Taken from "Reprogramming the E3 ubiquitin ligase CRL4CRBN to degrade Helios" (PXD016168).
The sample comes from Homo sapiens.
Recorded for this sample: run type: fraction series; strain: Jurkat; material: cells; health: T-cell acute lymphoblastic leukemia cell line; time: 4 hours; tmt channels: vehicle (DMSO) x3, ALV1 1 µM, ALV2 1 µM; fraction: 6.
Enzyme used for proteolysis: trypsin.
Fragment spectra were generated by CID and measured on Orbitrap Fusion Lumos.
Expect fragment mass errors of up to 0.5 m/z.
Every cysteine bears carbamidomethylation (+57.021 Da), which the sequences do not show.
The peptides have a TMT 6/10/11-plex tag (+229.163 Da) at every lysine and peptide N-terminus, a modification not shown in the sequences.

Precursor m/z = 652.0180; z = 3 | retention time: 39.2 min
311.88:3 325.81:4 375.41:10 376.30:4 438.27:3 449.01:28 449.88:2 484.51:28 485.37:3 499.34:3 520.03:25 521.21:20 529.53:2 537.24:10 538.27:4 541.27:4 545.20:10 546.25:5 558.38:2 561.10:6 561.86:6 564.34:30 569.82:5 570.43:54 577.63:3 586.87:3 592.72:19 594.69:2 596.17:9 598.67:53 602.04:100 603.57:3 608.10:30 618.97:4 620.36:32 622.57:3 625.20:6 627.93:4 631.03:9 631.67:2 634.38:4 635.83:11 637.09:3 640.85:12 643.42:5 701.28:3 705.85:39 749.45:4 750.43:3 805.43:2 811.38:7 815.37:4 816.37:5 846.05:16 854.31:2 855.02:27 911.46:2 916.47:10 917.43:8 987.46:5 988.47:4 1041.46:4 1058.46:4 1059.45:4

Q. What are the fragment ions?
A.
mz,ion
545.20,y5
701.28,y6
815.37,y7
916.47,y8
987.46,y9
1058.46,y10
438.27,b2
537.24,b3
749.45,b5
375.41,b5(2+)
449.01,b6(2+)
484.51,b7(2+)
520.03,b8(2+)
570.43,b9(2+)
705.85,b11(2+)
538.27,b3 iso1

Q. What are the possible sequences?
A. AHVIVM[Oxidation]AATNRPNSID 99%

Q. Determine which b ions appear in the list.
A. b2, b3, b5, b6, b7, b8, b9 and b11.